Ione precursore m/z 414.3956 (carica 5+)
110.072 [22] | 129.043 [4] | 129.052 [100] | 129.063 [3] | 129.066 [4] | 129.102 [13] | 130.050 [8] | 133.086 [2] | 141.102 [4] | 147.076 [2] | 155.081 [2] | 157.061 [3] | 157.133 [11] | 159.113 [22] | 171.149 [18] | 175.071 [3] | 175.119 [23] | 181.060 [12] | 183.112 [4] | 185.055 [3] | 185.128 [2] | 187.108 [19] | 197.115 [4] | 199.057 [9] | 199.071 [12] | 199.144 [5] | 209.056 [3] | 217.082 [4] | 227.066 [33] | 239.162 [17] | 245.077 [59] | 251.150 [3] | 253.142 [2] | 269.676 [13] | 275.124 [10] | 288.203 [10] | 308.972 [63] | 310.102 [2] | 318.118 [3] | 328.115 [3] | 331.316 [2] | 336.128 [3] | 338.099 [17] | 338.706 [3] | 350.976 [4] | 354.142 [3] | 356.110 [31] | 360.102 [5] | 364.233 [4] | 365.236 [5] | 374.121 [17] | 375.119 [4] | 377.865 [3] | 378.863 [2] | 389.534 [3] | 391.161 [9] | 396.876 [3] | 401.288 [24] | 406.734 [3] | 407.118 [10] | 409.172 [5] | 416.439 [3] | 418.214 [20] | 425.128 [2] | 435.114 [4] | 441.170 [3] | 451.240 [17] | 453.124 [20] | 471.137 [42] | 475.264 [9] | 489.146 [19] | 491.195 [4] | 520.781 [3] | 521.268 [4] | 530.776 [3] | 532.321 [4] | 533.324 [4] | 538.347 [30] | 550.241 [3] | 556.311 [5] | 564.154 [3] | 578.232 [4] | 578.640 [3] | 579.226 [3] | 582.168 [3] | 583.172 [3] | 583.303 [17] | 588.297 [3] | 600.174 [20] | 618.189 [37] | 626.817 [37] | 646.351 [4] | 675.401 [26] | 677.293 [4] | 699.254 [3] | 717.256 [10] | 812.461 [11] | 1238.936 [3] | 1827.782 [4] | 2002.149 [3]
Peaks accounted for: 110.072 is imm. H | 147.076 is internal SS-CO | 157.061 is internal SS-H2O | 159.113 is internal VS-CO | 171.149 is internal VV-CO | 175.071 is internal SS | 175.119 is y1 | 187.108 is internal VS | 199.144 is internal VV | 217.082 is a2 | 227.066 is b2-H2O | 245.077 is b2 | 251.150 is internal HI | 269.676 is y4++ | 275.124 is internal HH | 288.203 is y2 | 336.128 is internal SEH-H2O | 354.142 is internal SEH | 356.110 is b3-H2O | 360.102 is internal DED | 364.233 is internal HIL | 374.121 is b3 | 401.288 is y3 | 406.734 is y6++ | 418.214 is y10+++ | 441.170 is internal SSEH | 451.240 is y11+++ | 471.137 is b4-H2O | 475.264 is y7++ | 489.146 is b4 | 530.776 is y8-H2O++ | 538.347 is y4 | 583.303 is y9++ | 600.174 is b5-H2O | 618.189 is b5 | 626.817 is y10++ | 675.401 is y5 | 699.254 is b6-H2O | 717.256 is b6 | 812.461 is y6
Assignment: EDEDEVVSSEHHHHILR (very high)
Modifications: none
Formula: C86H130N28O32
Calculated monoisotopic mass: 2066.9406 Da
Mass error: +0.5 ppm
Neutral mass: 2066.942 Da
Order taken from the database: E1-D2, S9-E10

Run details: This sample is of Homo sapiens origin. Peptides were fragmented with HCD.